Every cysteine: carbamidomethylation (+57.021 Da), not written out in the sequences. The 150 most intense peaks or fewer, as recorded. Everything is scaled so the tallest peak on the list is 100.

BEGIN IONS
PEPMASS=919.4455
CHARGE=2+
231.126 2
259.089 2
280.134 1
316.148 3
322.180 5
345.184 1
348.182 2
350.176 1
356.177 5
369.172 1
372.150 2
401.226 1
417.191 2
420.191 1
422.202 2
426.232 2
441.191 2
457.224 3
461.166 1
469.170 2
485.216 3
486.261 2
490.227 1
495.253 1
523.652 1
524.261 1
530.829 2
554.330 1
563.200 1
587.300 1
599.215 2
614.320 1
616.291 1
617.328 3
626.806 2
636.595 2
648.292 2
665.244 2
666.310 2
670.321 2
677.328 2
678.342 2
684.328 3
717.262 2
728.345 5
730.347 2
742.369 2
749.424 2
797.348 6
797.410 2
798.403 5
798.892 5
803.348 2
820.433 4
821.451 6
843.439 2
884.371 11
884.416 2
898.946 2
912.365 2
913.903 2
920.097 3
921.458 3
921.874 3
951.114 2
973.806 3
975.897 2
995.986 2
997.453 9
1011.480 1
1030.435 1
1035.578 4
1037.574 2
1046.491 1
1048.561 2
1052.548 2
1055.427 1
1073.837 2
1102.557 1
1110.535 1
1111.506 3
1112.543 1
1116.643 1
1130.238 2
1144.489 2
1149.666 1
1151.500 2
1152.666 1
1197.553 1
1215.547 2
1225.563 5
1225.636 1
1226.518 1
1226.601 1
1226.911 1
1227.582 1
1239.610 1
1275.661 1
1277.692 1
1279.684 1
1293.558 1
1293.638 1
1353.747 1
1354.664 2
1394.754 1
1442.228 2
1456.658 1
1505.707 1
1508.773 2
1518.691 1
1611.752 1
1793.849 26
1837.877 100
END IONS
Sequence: [+26.0157]-TDLEKDIISDTSGDFR, probability 85%
Modifications: an acetaldehyde adduct on the N-terminus | Calculated monoisotopic mass: 1836.8741 Da | Precursor error: +1.3 ppm | Explained intensity: 46% | Bond coverage: 9 of 15 | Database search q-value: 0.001 | Order not fixed by the main ion series: T1-D2, D10-D14, F15-R16
Ions assigned:
- y2, 322.18
- y7, 797.35
- y8, 884.37
- y9, 997.45
- y10, 1110.54
- y11, 1225.56
- y12 2+, 677.33
- y14 2+, 798.40
- b3, 356.18
- b4, 485.22
- b6, 728.35
- y3-NH3, 420.19
- y9-H2O 2+, 490.23
- b11-H2O, 1239.61
- a4, 457.22
- parent, 1837.88

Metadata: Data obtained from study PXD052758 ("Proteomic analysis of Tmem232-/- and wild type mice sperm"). The material is from Mus musculus. Sample conditions: material: sperm from caudal epididymis; time: 8 weeks old; multiplexed genotypes: Tmem232 knockout and wild type. Protease: trypsin. The mass spectrometer used for acquisition was timsTOF Pro. Charge deconvolution was applied to those fragments whose charge was readable.